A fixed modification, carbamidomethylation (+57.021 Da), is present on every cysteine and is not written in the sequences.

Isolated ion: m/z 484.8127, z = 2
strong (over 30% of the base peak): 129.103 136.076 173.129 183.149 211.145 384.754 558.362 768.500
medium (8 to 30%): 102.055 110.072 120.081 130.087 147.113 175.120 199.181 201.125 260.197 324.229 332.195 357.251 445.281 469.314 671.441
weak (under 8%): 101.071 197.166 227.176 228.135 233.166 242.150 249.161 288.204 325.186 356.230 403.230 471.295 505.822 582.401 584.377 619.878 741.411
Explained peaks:
- 147.113: y1 +K
- 332.195: y3 +GQ
- 445.281: y4 +I
- 558.362: y5 +I
- 671.441: y6 +I
- 768.500: y7 +P
- 384.754: y7^2+
- 201.125: b2 +SI
- 129.103: y1-H2O
- 130.087: y1-NH3
- 173.129: a2
- 183.149: internal IP-CO
- 199.181: internal II-CO
- 211.145: internal IP
- 227.176: internal II
- 324.229: internal IPI
- 101.071: imm. Q
Top hit: SIPIIIGQK (almost certain)
Theoretical neutral mass: 967.6066 Da
Backbone bonds with an ion: 6 of 8
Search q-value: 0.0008
Measured neutral mass: 967.611 Da
Order not shown by the fragments: S1-I2, G7-Q8

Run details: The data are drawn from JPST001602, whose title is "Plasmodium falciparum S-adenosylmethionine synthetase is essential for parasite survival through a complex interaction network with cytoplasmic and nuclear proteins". Conditions of this sample: organism: Plasmodium falciparum; strain: NF54; extract: streptavidin pull-down of biotinylated proteins; method: nanoLC-MS/MS Orbitrap Exploris 480 DDA positive mode. Cleaved with trypsin. Fragmentation = HCD.